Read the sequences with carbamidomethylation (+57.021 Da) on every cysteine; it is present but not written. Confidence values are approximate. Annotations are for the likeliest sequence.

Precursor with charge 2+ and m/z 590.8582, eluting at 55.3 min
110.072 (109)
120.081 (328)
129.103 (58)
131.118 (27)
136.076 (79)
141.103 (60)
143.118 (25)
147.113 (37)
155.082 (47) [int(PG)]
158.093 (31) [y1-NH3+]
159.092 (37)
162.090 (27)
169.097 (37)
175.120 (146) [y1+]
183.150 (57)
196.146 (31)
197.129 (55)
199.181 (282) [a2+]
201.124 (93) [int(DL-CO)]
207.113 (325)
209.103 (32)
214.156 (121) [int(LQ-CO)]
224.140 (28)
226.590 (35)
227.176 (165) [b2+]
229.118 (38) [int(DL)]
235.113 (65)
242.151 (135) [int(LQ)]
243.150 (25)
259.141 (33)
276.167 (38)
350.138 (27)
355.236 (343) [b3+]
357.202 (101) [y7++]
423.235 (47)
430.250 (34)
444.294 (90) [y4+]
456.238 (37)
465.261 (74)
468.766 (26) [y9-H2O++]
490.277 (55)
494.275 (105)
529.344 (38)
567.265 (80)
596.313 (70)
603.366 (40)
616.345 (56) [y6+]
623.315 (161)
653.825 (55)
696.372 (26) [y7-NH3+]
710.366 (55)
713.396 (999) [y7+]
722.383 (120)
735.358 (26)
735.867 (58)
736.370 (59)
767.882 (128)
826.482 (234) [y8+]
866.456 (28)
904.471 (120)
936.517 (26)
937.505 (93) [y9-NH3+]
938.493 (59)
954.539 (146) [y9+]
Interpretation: LLQLPGDLVGR
Confidence: high
PTMs: none; Formula: C53H93N15O15; Calculated monoisotopic mass: 1179.6976 Da; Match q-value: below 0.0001; Observed mass: 1179.702 Da; Order not fixed by the main ion series: G6-D7, L8-G10

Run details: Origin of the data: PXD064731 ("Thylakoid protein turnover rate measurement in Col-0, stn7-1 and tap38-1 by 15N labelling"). The origin of the sample is Arabidopsis thaliana. Recorded for this sample: strain: Col-0; genotype: wild type; treatment: 15N metabolic labelling. The digestion used trypsin. Spectra were acquired by HCD fragmentation; the instrument was Orbitrap Exploris 240.